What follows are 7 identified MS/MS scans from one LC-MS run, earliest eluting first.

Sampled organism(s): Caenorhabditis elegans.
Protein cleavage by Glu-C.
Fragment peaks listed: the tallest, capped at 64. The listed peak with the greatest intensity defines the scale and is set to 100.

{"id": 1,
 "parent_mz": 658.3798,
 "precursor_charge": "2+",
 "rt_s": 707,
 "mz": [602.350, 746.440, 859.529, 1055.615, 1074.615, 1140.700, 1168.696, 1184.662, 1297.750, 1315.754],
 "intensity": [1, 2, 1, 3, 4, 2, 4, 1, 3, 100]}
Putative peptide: LQSQLSKKAALE (probable)
Interpreted peaks:
- p, 1315.754
- y10, 1074.615
- b11, 1168.696
- b10, 1055.615
- y7, 746.440
- y11-H2O, 1184.662
- y8, 859.529

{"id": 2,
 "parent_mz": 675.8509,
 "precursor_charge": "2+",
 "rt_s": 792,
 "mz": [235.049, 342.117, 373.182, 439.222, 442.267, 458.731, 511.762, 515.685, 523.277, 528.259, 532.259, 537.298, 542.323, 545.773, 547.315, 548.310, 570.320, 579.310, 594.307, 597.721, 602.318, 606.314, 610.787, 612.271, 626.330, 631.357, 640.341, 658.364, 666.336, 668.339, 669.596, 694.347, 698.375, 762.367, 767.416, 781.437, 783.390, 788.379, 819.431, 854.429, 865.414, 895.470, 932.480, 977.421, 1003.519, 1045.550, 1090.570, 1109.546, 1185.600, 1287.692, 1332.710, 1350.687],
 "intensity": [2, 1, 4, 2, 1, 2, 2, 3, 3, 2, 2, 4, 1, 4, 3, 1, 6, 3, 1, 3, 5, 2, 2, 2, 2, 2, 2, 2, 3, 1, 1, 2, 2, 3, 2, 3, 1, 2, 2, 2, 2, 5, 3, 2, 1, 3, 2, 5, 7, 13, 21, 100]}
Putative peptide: LQSQLSM(ox)KASLE (probable)
Interpreted peaks:
- p, 1350.687
- b5, 570.320
- y10, 1109.546
- b11^2, 602.318
- b10^2, 545.773
- y10-CH4SO, 1045.550
- b8, 932.480
- y5, 547.315
- y11-NH3^2, 610.787
- b6-NH3, 640.341
- y6, 694.347
- y9^2, 511.762
- b4-H2O, 439.222
- b10, 1090.570
- a5, 542.323
- b9, 1003.519

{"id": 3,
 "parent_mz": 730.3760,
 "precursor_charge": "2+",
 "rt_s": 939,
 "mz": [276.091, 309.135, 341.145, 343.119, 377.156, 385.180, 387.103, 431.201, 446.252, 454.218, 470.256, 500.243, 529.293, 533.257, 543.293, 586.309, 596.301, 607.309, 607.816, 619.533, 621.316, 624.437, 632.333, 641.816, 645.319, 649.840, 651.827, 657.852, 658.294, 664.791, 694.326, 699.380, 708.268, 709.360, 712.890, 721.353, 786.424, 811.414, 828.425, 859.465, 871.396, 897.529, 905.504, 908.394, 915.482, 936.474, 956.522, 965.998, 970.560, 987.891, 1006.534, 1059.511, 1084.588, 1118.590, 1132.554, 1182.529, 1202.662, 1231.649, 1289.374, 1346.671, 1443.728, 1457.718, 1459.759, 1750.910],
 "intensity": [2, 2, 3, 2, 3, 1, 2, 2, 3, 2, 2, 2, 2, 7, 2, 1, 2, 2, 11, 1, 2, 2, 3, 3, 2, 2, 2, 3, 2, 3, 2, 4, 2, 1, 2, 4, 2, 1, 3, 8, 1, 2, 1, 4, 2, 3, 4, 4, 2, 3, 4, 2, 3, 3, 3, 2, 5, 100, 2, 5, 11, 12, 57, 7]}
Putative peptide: IDPQFQVVRTQE (probable)
Interpreted peaks:
- y10, 1231.649
- p, 1459.759
- y10-NH3^2, 607.816
- y7, 859.465
- y11, 1346.671
- y8, 1006.534
- internal PQFQVV, 699.380
- b7, 828.425
- internal DPQ, 341.145
- y5, 632.333

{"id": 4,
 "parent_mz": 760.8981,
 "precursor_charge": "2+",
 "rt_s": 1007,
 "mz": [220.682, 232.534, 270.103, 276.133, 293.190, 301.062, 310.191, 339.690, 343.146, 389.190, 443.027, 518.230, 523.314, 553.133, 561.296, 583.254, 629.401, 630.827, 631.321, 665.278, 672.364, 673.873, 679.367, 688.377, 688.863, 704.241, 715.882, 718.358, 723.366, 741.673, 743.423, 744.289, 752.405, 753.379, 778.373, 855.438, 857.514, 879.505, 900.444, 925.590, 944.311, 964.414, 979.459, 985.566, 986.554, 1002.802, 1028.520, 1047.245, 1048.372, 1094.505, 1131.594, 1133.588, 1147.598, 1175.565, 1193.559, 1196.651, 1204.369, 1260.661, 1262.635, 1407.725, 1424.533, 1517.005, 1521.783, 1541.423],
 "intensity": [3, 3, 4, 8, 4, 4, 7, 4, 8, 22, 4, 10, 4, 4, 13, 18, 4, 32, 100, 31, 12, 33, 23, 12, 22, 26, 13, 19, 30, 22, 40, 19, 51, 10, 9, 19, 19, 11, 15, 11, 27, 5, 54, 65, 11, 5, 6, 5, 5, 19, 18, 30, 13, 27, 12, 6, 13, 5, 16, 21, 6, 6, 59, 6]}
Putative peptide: LTLTKADLEM(ox)QIE (probable)
Interpreted peaks:
- b9, 985.566
- b7, 743.423
- b11^2, 630.827
- y5, 665.278
- y10-H2O, 1175.565
- y12, 1407.725
- y10, 1193.559
- y4-H2O, 518.230
- y6, 778.373
- y9-CH4SO, 1028.520
- b11-CH4SO, 1196.651
- b11, 1260.661
- y8, 964.414

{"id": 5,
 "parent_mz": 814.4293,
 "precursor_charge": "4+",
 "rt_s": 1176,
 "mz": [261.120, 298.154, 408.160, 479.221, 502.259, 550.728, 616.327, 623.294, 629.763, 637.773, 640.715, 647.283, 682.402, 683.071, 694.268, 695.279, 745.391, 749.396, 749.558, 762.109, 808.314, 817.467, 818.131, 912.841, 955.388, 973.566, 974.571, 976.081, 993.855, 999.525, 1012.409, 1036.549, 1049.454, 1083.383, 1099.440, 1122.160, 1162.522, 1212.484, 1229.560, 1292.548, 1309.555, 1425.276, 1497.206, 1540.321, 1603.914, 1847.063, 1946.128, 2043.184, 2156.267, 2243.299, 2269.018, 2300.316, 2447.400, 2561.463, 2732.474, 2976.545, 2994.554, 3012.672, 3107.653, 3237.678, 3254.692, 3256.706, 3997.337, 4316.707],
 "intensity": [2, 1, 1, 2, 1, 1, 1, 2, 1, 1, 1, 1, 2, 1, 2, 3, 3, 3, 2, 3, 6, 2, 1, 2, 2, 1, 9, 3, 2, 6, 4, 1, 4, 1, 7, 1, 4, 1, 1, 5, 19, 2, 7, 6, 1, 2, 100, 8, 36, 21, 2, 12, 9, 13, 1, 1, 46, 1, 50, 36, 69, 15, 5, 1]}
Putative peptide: VSGFIKKIGYNPKAVPFVPISGFNGDNM(ox)LE (probable)
Interpreted peaks:
- b18, 1946.128
- p, 3254.692
- b29, 3107.653
- b28, 2994.554
- b20, 2156.267
- b21, 2243.299
- y12, 1309.555
- b24, 2561.463
- b22, 2300.316
- b23, 2447.400
- b19, 2043.184
- y10, 1099.440
- y7, 808.314
- y12-NH3, 1292.548
- y9, 1012.409
- b17, 1847.063
- y8, 955.388
- y6, 694.268
- b18^2, 973.566
- b29^3, 1036.549
- b21^2, 1122.160
- b28-H2O, 2976.545

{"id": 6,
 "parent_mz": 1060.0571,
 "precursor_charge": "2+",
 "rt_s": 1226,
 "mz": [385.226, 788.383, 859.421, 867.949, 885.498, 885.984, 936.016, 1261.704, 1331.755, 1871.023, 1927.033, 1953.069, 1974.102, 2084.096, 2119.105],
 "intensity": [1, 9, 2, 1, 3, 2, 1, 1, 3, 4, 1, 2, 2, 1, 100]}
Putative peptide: TGIIKPGM(ox)VVTFAPQNVTTE (probable)
Interpreted peaks:
- y7, 788.383
- b18, 1871.023
- b17^2, 885.498
- b13, 1331.755
- y8, 859.421
- y16^2, 867.949
- b18^2, 936.016

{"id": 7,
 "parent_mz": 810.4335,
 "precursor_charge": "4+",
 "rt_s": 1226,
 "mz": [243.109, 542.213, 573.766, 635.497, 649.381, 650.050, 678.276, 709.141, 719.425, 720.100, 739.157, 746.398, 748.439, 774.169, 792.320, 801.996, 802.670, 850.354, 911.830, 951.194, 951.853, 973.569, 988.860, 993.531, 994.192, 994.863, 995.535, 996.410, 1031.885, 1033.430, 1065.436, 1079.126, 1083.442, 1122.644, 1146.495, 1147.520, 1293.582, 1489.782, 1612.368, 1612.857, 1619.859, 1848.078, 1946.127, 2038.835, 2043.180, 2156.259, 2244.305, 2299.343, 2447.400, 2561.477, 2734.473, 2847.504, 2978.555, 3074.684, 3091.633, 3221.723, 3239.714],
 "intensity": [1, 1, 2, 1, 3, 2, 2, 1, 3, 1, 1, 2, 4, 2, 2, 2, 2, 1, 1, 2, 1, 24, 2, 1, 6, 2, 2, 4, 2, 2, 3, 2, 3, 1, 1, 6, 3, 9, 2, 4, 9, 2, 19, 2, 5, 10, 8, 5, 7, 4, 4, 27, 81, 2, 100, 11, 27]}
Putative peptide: VSGFIKKIGYNPKAVPFVPISGFNGDNMLE (probable)
Interpreted peaks:
- b29, 3091.633
- b28, 2978.555
- b27, 2847.504
- b18^2, 973.569
- b18, 1946.127
- b20, 2156.259
- b28^2, 1489.782
- p^2, 1619.859
- b23, 2447.400
- b19, 2043.180
- y9, 996.410
- b21^3, 748.439
- y12, 1293.582
- y10, 1083.442
- b20^3, 719.425
- b18^3, 649.381
- y10-H2O, 1065.436
- y6, 678.276
- y7, 792.320
- b26^3, 911.830
- b28^3, 993.531